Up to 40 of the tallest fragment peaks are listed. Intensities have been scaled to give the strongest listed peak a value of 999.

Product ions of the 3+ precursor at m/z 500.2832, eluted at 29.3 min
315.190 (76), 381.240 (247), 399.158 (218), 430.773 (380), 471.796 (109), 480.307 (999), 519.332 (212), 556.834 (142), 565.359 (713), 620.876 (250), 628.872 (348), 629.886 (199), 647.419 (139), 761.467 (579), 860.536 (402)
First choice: (pyro)-QEEGIVVNKFKPK
Estimated confidence: 0.99
Other possibilities: none
Formula: C69H111N17O20 | Precursor mass error: +5.8 ppm | Explained intensity: 84% | Backbone bonds with an ion: 7 of 12 | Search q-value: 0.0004 | Measured neutral mass: 1497.828 Da | Stretches of unproven order: Q1-E2, G4-I5, F10-K13
Peak identities: 519.332 is y4 | 647.419 is y5 | 761.467 is y6 | 381.240 is y6 2+ | 860.536 is y7 | 430.773 is y7 2+ | 480.307 is y8 2+ | 565.359 is y10 2+ | 629.886 is y11 2+ | 471.796 is y8-NH3 2+ | 620.876 is y11-H2O 2+

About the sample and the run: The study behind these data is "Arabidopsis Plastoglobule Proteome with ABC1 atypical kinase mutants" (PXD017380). The specimen is from Arabidopsis thaliana. Recorded for this sample: strain: Col-0; time: 2.5 weeks growth; medium: soil, 16 hour photoperiod. The enzyme used for digestion was trypsin. Note that the instrument was Q Exactive.